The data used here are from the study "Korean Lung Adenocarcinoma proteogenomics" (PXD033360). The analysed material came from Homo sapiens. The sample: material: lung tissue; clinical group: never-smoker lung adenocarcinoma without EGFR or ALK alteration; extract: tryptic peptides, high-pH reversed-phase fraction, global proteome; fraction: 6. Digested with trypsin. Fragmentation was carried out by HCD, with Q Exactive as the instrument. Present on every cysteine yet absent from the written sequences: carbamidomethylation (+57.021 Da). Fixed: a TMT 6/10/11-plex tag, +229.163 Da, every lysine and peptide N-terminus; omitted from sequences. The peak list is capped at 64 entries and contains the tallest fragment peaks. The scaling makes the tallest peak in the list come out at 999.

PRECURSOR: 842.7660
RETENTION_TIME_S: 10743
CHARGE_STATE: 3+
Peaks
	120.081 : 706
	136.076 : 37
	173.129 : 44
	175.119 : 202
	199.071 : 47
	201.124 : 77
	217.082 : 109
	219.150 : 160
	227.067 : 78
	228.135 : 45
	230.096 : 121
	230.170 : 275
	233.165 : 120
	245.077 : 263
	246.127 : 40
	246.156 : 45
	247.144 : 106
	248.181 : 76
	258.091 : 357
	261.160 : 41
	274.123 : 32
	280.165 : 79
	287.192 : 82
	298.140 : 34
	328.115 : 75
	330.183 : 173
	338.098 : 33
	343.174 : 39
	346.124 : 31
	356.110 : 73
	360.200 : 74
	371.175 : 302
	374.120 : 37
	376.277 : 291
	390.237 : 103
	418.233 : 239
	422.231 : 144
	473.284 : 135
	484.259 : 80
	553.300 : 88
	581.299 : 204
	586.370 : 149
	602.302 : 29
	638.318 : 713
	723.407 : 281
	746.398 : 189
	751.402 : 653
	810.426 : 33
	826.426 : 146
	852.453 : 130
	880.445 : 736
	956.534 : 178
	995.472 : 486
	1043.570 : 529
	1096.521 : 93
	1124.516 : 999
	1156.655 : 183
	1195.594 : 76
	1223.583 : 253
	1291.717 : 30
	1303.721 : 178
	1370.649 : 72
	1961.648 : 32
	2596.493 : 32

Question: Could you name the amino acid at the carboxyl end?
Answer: The residue is arginine (R).

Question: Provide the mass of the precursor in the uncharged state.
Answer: It comes to 2525.276 Da, via (m/z − 1.00728) × 3.

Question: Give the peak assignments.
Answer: 175.12: y1 +R | 246.16: y2 +A | 360.20: y3 +N | 473.28: y4 +L | 586.37: y5 +I | 746.40: y6 +C | 422.23: y7^2 +P | 956.53: y8 +L | 1043.57: y9 +S | 1156.66: y10 +L | 1303.72: y11 +F | 287.19: b1 +G | 418.23: b2 +M | 581.30: b3 +Y | 638.32: b4 +G | 751.40: b5 +I | 880.45: b6 +E | 995.47: b7 +N(+0.98) | 1124.52: b8 +E | 1223.58: b9 +V | 1370.65: b10 +F | 343.17: y3-17 | 826.43: y7-17 | 390.24: a2 | 553.30: a3 | 723.41: a5 | 852.45: a6 | 1096.52: a8 | 1195.59: a9 | 173.13: internal LS-28 | 201.12: internal LS | 217.08: internal EN(+0.98)-28 | 219.15: internal VF-28 | 227.07: internal EN(+0.98)-18 | 228.14: internal LN | 230.10: internal PC-28 | 233.17: internal FL-28 | 245.08: internal EN(+0.98) | 246.13: internal CI-28 | 247.14: internal VF | 258.09: internal PC | 261.16: internal FL | 274.12: internal CI | 356.11: internal EN(+0.98)E-18 | 371.18: internal LPC | 374.12: internal EN(+0.98)E | 484.26: internal LPCI | 120.08: Imm-F | 136.08: Imm-Y | 230.17: cleaved tag

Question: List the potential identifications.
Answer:
1) GMYGIEN(+0.98)EVFLSLPCILNAR	99%

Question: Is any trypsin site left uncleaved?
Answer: No, none.

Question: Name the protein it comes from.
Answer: L-lactate dehydrogenase B chain (LDHB, P07195), residues 280 to 299.